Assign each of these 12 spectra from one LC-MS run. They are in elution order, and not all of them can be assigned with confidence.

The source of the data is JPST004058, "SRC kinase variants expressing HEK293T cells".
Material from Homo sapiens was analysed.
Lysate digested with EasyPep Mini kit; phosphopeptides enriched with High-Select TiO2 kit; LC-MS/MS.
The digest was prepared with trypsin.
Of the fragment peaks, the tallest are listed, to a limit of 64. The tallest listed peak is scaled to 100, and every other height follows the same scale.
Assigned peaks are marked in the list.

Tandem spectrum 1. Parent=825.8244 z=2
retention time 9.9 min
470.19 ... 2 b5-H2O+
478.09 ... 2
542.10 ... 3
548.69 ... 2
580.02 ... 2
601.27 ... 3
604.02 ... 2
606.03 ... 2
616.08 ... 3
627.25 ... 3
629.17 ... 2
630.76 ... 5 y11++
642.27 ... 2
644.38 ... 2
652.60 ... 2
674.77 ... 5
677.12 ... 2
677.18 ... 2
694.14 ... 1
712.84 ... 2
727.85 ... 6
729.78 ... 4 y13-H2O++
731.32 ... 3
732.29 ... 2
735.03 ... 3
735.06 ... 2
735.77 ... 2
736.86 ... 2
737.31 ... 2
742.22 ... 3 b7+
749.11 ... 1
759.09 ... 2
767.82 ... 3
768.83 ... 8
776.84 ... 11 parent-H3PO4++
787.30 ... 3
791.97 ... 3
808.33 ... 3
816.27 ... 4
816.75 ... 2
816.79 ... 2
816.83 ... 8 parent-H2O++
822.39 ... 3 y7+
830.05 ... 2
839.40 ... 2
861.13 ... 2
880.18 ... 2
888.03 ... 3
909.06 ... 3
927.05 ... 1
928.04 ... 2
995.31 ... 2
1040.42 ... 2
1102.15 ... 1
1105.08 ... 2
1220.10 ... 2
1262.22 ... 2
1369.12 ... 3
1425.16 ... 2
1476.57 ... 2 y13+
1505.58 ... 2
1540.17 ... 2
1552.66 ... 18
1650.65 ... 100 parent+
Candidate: SSESPS[+79.9663]SSPSS[+79.9663]PARK (25%); SSESPSS[+79.9663]SPSS[+79.9663]PARK (20%); SSESPSSS[+79.9663]PSS[+79.9663]PARK (15%); SSESPS[+79.9663]SSPS[+79.9663]SPARK (5%)
The peaks do not settle the modification site.

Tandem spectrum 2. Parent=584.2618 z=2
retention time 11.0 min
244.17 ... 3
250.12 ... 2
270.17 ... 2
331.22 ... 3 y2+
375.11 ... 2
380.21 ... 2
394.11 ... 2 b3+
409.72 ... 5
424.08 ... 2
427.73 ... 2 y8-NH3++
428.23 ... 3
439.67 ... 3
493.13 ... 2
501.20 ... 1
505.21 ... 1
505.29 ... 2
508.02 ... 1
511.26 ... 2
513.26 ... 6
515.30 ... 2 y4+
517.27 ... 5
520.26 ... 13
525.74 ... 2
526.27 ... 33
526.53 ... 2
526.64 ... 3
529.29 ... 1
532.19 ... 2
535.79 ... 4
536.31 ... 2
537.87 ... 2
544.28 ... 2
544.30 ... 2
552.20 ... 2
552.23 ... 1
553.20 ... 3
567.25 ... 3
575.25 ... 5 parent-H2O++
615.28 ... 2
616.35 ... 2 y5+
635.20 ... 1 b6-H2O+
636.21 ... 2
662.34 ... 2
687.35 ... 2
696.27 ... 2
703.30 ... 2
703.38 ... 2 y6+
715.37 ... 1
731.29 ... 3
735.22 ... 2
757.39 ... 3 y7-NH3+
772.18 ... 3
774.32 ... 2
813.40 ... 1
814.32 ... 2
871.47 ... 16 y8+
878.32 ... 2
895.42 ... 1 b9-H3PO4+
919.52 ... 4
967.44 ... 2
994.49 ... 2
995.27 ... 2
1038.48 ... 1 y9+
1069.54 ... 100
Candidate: [+42.0106]-SS[+79.9663]PASTPSRR (75%); [+42.0106]-S[+79.9663]SPASTPSRR (15%)
The peaks do not settle the modification site.

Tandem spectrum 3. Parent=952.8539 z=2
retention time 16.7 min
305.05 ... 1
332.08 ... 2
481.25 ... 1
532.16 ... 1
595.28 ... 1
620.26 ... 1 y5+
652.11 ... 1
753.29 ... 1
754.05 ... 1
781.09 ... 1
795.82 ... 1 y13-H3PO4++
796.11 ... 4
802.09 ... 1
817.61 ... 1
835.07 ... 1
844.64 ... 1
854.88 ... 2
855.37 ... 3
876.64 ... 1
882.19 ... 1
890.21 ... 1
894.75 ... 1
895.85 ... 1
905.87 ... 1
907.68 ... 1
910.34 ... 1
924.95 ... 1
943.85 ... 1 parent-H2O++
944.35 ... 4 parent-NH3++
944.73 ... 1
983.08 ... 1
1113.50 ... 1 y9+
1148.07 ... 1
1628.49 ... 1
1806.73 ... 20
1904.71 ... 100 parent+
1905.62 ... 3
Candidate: SELS[+79.9663]QS[+79.9663]QHEVNEDSR (25%); S[+79.9663]ELSQS[+79.9663]QHEVNEDSR (20%); S[+79.9663]ELS[+79.9663]QSQHEVNEDSR (10%)
The peaks do not settle the modification site.

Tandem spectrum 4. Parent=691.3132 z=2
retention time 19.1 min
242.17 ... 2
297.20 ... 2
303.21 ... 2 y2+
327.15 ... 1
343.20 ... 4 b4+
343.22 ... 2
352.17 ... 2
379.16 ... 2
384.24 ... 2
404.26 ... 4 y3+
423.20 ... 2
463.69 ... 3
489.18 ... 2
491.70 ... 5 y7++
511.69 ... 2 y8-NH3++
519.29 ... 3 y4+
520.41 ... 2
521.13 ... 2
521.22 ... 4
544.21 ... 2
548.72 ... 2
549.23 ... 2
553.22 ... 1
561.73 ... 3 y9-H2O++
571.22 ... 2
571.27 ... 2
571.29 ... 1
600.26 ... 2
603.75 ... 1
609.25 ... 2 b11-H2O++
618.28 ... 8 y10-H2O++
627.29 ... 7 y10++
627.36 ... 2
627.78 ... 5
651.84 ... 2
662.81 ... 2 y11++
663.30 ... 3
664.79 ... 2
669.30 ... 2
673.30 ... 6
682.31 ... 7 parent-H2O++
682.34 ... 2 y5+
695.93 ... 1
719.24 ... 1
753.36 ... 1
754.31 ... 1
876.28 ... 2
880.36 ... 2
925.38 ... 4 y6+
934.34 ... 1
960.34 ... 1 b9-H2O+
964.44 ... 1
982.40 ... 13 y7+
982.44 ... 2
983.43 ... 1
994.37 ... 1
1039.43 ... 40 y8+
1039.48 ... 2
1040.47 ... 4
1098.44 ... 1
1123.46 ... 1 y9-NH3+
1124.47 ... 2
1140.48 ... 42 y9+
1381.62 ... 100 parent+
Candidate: GALTGGY[+79.9663]YDTRK (70%); GALTGGYY[+79.9663]DTRK (25%)
The peaks do not settle the modification site.

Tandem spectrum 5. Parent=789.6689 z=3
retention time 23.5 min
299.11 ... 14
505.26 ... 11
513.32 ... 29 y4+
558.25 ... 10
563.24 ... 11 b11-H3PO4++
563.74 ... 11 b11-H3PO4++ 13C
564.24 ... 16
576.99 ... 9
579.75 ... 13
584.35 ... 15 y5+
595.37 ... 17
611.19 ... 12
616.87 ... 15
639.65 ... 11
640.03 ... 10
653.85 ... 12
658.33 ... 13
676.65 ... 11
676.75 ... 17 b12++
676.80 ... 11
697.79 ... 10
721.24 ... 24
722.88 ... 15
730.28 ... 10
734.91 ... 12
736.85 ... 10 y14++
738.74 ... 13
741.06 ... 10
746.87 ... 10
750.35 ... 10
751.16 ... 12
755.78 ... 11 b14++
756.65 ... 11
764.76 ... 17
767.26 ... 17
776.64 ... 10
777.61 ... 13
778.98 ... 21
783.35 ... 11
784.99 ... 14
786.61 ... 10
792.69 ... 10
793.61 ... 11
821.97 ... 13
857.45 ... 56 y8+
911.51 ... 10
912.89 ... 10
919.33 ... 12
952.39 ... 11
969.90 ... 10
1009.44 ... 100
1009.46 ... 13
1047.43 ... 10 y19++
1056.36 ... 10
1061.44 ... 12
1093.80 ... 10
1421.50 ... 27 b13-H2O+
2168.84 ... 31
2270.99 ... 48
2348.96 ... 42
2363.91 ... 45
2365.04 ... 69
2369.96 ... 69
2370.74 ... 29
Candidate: SVSESHTS[+79.9663]C[+57.0215]PAESASDAAPLQR (25%); S[+79.9663]VSESHTSC[+57.0215]PAESASDAAPLQR (25%); SVSES[+79.9663]HTSC[+57.0215]PAESASDAAPLQR (15%); SVSESHT[+79.9663]SC[+57.0215]PAESASDAAPLQR (10%)
The peaks do not settle the modification site.

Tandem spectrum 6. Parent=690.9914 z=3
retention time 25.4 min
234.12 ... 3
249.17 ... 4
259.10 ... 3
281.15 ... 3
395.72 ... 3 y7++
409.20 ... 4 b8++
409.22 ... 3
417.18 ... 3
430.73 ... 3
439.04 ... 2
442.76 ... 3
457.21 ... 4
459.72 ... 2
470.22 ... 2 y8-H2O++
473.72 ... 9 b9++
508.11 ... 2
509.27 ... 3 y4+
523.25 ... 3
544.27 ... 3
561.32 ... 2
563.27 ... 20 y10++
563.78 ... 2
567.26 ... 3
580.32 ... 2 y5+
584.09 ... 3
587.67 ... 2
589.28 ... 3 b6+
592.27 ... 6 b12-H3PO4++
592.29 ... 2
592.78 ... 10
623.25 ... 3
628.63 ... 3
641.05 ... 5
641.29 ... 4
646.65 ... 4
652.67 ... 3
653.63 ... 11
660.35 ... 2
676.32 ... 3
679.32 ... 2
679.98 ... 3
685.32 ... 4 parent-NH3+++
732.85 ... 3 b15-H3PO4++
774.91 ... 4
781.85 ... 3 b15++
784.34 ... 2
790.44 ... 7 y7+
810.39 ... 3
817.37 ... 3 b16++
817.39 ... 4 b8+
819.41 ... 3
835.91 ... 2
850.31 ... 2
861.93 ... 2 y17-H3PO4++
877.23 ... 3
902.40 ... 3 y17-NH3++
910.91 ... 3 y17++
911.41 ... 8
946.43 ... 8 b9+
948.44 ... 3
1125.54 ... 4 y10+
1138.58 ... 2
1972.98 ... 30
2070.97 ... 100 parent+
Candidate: IHGSGHVEEPAS[+79.9663]PLAAYQK (99%)
Modifications: phosphorylation on S12
Share of listed intensity explained: 54%
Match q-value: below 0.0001

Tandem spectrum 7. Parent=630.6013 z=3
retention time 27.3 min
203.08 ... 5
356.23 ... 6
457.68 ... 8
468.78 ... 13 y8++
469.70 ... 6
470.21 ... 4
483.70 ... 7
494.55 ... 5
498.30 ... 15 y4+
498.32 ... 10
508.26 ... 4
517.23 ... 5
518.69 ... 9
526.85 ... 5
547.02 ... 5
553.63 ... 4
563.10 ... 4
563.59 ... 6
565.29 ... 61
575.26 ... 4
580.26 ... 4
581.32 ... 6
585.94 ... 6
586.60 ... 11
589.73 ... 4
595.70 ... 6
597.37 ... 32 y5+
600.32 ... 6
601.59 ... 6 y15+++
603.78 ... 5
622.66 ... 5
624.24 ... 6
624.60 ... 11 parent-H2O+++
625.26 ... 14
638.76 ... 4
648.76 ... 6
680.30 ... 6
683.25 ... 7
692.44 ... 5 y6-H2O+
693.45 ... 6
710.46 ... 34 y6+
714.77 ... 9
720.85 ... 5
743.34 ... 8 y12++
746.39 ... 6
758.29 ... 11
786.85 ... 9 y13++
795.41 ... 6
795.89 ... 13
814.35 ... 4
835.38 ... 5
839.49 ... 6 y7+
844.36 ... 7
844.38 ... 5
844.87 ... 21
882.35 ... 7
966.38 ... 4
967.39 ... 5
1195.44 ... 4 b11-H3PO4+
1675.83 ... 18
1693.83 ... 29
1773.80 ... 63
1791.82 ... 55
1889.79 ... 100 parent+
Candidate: SDDSKSS[+79.9663]S[+79.9663]PELVTHLK (40%); SDDSKS[+79.9663]SS[+79.9663]PELVTHLK (40%); SDDSKS[+79.9663]S[+79.9663]SPELVTHLK (15%)
The peaks do not settle the modification site.

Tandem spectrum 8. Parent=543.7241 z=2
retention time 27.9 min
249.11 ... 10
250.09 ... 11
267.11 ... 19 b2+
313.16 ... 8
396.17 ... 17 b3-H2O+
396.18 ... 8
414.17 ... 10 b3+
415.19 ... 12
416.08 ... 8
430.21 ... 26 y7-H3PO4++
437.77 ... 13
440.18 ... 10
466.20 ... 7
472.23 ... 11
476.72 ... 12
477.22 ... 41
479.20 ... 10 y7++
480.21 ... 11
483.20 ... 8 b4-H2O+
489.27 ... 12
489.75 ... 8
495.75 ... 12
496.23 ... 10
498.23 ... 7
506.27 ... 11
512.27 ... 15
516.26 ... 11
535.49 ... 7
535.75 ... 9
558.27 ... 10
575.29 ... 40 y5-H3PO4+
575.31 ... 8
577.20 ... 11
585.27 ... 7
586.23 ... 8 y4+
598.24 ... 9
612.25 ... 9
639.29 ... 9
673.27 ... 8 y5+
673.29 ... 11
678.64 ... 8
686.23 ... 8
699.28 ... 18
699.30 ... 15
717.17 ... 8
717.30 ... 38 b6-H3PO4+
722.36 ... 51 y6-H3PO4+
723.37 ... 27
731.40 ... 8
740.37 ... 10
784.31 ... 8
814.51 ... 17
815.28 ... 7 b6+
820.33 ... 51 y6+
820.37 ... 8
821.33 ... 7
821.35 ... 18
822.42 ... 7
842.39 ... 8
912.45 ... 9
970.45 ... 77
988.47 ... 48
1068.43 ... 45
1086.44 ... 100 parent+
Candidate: EHFSFS[+79.9663]PR (80%); EHFS[+79.9663]FSPR (15%)
The peaks do not settle the modification site.

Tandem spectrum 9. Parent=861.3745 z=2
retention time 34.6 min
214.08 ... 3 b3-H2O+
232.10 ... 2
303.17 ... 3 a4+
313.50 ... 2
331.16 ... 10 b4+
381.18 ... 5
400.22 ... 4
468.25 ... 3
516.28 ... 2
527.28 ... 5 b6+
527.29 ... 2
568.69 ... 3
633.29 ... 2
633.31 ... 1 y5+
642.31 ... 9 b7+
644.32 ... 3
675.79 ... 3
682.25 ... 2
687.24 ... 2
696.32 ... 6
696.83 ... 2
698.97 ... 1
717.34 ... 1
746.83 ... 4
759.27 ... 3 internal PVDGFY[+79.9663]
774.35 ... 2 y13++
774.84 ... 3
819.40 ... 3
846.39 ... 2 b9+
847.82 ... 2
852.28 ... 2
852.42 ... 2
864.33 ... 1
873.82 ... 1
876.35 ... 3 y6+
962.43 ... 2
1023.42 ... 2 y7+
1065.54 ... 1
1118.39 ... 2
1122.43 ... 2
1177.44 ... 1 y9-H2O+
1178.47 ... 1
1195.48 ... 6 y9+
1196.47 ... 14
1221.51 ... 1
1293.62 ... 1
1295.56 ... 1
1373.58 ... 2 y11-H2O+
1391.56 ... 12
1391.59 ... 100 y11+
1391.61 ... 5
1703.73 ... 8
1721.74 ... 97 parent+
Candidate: SSGVPVDGFY[+79.9663]TEEVR (98%)
Modifications: phosphorylation on Y10
Share of listed intensity explained: 69%
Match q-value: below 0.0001

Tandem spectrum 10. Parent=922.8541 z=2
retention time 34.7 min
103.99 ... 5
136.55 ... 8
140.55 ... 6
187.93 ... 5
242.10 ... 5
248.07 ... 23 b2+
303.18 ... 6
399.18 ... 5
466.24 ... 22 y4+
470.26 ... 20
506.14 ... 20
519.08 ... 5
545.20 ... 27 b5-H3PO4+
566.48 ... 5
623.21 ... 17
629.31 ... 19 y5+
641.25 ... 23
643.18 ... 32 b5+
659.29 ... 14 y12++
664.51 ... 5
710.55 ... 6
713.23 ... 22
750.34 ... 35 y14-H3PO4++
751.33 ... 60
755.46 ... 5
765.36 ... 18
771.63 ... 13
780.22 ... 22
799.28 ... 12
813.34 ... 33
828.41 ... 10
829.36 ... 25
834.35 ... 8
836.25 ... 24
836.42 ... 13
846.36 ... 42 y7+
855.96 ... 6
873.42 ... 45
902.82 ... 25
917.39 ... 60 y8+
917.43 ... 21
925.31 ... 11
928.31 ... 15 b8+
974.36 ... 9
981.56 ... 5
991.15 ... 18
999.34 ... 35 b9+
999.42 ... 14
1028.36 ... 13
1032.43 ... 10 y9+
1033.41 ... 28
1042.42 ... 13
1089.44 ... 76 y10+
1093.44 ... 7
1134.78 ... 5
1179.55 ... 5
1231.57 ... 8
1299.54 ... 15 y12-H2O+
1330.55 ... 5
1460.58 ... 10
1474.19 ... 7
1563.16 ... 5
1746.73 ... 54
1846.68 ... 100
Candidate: SC[+57.0215]S[+79.9663]LDLGDAGC[+57.0215]YGYAR (98%)
Modifications: carbamidomethylation on C2, phosphorylation on S3 and carbamidomethylation on C11
Share of listed intensity explained: 34%
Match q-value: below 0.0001

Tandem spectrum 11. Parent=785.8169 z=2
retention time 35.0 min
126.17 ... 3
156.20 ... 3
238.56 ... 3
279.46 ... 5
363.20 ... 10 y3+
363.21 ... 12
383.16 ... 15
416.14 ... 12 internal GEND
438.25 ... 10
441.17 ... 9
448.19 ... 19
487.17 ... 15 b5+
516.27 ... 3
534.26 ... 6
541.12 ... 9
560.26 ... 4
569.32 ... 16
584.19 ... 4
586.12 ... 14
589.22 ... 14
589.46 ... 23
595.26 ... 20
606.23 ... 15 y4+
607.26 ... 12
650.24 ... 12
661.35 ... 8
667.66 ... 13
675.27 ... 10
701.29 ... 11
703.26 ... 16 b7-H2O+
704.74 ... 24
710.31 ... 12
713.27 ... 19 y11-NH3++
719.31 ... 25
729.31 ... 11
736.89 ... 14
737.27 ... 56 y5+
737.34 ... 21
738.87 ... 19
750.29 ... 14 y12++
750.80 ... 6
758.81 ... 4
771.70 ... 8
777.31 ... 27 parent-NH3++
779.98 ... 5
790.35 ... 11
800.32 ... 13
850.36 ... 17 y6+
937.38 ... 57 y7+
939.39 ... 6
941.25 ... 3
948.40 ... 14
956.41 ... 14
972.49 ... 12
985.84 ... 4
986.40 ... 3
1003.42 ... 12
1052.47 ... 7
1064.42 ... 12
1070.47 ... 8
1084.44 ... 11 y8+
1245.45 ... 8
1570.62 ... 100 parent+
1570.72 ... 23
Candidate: AGENDFSIMY[+79.9663]STR (99%)
Modifications: phosphorylation on Y10
Share of listed intensity explained: 40%
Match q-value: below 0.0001

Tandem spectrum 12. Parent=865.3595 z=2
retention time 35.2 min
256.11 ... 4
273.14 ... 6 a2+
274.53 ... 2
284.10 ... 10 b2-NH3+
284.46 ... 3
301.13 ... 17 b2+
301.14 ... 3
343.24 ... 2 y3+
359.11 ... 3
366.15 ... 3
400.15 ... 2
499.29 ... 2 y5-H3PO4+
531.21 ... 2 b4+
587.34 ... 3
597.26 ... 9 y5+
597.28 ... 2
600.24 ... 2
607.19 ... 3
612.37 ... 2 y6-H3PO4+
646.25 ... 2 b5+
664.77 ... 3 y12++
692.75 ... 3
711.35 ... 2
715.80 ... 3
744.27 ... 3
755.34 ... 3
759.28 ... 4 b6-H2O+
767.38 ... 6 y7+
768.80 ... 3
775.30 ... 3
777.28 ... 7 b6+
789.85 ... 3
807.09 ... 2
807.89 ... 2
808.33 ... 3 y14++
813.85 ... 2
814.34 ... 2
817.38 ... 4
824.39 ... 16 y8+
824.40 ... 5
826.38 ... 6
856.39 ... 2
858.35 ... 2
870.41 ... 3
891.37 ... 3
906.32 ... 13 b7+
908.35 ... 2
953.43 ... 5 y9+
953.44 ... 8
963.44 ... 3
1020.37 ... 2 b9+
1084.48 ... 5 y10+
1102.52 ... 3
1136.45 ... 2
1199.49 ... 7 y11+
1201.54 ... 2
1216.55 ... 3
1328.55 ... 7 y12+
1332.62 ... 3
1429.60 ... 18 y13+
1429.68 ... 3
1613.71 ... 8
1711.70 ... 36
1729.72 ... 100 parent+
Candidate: NWTEDMEGGISS[+79.9663]PVK (75%); NWTEDMEGGIS[+79.9663]SPVK (25%)
The peaks do not settle the modification site.